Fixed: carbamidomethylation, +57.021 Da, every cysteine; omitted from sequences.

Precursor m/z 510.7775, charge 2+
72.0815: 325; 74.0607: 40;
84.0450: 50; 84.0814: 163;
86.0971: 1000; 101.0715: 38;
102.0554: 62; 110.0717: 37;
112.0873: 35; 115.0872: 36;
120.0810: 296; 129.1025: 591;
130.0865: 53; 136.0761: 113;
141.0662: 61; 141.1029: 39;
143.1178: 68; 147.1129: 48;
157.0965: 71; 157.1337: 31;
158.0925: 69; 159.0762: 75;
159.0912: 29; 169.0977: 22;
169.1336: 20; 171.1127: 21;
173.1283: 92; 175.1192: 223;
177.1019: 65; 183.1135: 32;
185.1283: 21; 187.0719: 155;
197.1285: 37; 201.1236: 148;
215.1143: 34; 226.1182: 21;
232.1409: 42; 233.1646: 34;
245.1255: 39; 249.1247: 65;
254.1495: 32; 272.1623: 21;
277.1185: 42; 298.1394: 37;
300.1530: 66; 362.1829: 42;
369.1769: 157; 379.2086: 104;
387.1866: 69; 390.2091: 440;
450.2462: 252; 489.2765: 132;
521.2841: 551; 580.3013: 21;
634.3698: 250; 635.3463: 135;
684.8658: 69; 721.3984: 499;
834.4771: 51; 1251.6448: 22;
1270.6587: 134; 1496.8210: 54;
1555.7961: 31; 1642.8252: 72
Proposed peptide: ADLSLAAFGR
Estimated probability: 0.99
Bonds covered: 8 of 9
Protein: Adenosylhomocysteinase (BJF96_g5168, A0A2J8F7L7)
Organism: Verticillium dahliae
Precursor neutral mass: 1019.540 Da
Cleavage: one end was not made by the enzyme
Ions assigned: 175.1192 is y_1, 232.1409 is y_2, 379.2086 is y_3, 450.2462 is y_4, 521.2841 is y_5, 634.3698 is y_6, 721.3984 is y_7, 834.4771 is y_8, 187.0719 is b_2, 300.1530 is b_3, 387.1866 is b_4, 158.0925 is y_1-17, 215.1143 is y_2-17, 362.1829 is y_3-17, 369.1769 is b_4-18, 159.0762 is a_2, 272.1623 is a_3, 157.1337 is int LA-28, 173.1283 is int LS-28, 183.1135 is int LS-18, 185.1283 is int LA, 201.1236 is int LS, 86.0971 is imm(L/I), 112.0873 is imm(R-17), 120.0810 is imm(F)

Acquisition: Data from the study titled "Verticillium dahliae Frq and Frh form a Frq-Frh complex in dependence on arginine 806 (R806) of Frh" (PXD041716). The sample material stems from Verticillium dahliae JR2. Conditions of this sample: strain: JR2; material: mycelium; medium: simulated xylem medium; time: 2 days; extract: GFP pull-down eluate. Protease: trypsin. The peptides were measured on Q Exactive HF. Where isotope peaks gave a fragment's charge, it was converted to its singly charged m/z.